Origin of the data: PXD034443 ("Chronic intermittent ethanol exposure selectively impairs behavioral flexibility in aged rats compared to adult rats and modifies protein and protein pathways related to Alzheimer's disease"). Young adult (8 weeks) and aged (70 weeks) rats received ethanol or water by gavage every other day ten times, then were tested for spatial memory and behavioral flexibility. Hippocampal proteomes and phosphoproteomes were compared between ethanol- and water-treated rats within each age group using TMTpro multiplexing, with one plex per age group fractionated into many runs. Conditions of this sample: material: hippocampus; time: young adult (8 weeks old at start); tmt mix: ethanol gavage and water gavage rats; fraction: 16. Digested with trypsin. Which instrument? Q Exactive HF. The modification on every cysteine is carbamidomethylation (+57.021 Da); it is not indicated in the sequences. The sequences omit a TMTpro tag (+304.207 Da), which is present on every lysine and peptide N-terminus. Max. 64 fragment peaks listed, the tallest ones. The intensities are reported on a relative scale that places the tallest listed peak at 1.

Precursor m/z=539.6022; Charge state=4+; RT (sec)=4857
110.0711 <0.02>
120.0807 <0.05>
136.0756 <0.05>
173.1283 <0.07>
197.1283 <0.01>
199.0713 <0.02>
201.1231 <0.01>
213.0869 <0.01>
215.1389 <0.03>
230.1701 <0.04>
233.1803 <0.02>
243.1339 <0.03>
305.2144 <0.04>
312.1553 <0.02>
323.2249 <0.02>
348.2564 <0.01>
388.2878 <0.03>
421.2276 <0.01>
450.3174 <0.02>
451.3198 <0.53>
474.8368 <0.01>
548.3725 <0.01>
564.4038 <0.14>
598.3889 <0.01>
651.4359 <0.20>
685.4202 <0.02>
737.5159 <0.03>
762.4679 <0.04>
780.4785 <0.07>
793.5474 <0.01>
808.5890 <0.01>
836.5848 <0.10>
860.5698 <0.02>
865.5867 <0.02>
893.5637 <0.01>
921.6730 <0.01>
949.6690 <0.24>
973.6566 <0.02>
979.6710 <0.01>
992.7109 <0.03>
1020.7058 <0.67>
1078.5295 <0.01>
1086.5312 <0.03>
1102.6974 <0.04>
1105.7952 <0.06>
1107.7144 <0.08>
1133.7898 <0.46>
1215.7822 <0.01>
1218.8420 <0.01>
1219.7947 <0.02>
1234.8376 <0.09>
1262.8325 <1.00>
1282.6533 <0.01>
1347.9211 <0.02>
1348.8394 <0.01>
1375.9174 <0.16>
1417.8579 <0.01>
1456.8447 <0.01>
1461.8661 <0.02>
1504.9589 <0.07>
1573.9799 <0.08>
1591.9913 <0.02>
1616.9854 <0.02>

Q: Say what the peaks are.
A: {"173.1283": "internal SL-28", "201.1231": "internal SL", "215.1389": "internal IE-28", "243.1339": "internal IE", "305.2144": "whole tag", "451.3198": "y1", "564.4038": "y2", "651.4359": "y3", "737.5159": "b1", "762.4679": "y4-18", "780.4785": "y4", "808.5890": "a2", "836.5848": "b2", "893.5637": "y5", "921.6730": "a3", "949.6690": "b3", "992.7109": "a4", "1020.7058": "b4", "1105.7952": "a5", "1133.7898": "b5", "1234.8376": "a6", "1262.8325": "b6", "1347.9211": "a7", "1375.9174": "b7", "1504.9589": "b8", "1573.9799": "b9-18", "1591.9913": "b9"}

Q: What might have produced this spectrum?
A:
  KVLAIELESLK (confidence 99%)

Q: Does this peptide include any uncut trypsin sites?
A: The enzyme failed to cut after K1, giving a count of 1.

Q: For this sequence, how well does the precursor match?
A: Computed m/z 539.6025, giving -0.6 ppm error.

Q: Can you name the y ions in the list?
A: y1, y2, y3, y4 and y5.